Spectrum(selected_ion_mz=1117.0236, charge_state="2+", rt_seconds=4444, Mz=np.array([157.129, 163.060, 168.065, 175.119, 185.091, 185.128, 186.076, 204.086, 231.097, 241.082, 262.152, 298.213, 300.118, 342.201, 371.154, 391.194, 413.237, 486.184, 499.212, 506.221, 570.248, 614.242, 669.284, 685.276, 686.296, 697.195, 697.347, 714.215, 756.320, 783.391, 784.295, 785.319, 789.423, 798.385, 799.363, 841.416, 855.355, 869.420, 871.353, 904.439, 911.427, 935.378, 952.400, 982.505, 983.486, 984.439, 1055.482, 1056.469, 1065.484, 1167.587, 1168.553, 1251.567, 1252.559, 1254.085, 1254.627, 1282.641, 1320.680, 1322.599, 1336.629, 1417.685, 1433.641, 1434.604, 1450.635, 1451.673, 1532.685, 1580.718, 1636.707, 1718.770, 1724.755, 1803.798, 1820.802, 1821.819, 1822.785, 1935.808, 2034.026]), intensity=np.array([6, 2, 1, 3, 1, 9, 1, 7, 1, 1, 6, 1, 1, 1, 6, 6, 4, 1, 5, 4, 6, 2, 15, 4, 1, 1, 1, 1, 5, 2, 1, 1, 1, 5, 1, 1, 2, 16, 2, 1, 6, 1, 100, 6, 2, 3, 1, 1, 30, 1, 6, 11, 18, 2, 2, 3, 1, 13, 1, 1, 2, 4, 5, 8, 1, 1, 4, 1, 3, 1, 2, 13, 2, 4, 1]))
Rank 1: ALIDPSGEQAWLPADYDESR
How sure: 0.99
Modified residues: none | Chemical formula: C98H145N25O35 | Calculated monoisotopic mass: 2232.0335 Da | Mass error: -0.4 ppm | Backbone bonds with an ion: 16 of 19 | Protein match: Glycoside hydrolase family 5 protein (SMACR_03672, A0A8S9A4M6) | Position in protein: 305-324 | Taxon: Sordaria macrospora | Measured neutral mass: 2232.033 Da | Order taken from the database: A1-L2, P5-S6, G7-E8
Peak labels: 175.119: y1; 185.091: internal PS; 185.128: b2; 262.152: y2; 298.213: b3; 300.118: internal DPS; 342.201: internal LID; 371.154: internal PSGE; 391.194: y3; 413.237: b4; 499.212: internal PSGEQ; 506.221: y4; 570.248: internal PSGEQA; 669.284: y5; 783.391: b8; 784.295: y6; 855.355: y7; 935.378: y8-17; 952.400: y8; 1065.484: y9; 1168.553: b11; 1251.567: y10; 1322.599: y11; 1433.641: y12-17; 1450.635: y12; 1636.707: y14; 1803.798: y16-17; 1820.802: y16; 1935.808: y17

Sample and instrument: Sample organism: Sordaria macrospora. The peptides come from proteins digested with trypsin.